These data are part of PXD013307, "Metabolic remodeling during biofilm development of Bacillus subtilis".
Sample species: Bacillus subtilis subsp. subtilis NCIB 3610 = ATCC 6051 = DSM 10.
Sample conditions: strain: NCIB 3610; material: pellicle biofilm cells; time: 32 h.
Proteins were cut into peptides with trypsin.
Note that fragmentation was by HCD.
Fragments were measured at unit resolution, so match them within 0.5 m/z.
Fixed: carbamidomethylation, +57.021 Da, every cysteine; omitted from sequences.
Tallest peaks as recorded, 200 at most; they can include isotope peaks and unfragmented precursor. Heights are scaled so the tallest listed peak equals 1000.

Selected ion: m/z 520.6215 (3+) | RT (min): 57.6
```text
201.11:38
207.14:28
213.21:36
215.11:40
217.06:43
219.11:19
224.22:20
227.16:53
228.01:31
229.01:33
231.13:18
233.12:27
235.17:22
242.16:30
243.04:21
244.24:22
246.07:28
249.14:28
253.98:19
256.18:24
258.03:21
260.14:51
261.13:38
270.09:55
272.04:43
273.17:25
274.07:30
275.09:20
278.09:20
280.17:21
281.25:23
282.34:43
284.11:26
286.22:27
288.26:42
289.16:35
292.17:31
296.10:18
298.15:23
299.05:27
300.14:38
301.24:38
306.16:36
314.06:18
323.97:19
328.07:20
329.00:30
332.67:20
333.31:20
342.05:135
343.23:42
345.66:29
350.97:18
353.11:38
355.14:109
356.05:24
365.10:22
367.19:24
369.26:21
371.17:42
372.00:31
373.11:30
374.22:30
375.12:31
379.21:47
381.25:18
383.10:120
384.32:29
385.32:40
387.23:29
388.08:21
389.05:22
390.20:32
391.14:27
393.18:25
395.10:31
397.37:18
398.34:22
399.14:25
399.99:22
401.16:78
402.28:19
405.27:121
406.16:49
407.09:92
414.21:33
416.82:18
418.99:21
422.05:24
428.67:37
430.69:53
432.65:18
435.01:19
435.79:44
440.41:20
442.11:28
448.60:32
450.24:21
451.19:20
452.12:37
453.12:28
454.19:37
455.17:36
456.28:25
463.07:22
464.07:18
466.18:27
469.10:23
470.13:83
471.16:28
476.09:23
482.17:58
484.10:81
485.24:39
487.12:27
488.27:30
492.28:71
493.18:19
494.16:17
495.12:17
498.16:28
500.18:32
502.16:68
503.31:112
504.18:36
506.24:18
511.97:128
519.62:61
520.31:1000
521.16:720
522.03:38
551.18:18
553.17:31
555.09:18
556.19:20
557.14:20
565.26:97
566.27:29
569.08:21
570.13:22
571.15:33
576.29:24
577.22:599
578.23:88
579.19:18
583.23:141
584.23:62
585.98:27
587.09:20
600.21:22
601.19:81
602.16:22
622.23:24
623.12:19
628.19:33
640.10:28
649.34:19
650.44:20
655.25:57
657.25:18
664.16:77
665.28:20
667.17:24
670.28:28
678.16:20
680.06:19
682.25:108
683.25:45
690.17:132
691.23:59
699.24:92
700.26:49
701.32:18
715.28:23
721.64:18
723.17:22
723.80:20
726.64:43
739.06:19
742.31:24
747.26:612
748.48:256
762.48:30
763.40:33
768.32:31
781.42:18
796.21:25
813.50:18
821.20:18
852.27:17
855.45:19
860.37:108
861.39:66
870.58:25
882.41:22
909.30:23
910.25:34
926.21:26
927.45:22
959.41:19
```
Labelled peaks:
* 405.27 = y(3)
* 577.22 = y(5)
* 690.17 = y(6)
* 747.26 = y(7)
* 860.37 = y(8)
* 430.69 = y(8)++
* 217.06 = b(2)
* 401.16 = b(4)
* 601.19 = b(6)
* 407.09 = b(8)++
* 492.28 = b(10)++
* 502.16 = y(4)-H2O
* 270.09 = b(3)-H2O
* 383.10 = b(4)-H2O
* 482.17 = b(5)-H2O
* 583.23 = b(6)-H2O
* 511.97 = b(11)-H2O++
* 260.14 = a(3)
* 402.28 = b(4) isotope
* 584.23 = b(6)-H2O isotope
* 602.16 = b(6) isotope
* 691.23 = y(6) isotope
* 861.39 = y(8) isotope
Best candidate: ESAIVTVIGLGDVMR
Confidence: secure
Calculated monoisotopic mass: 1558.8389 Da
Precursor mass error: +2.4 ppm
Share of listed intensity explained: 28%
Bond coverage: 8 of 14
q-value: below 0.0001
Species: Bacillus subtilis
Precursor neutral mass: 1558.843 Da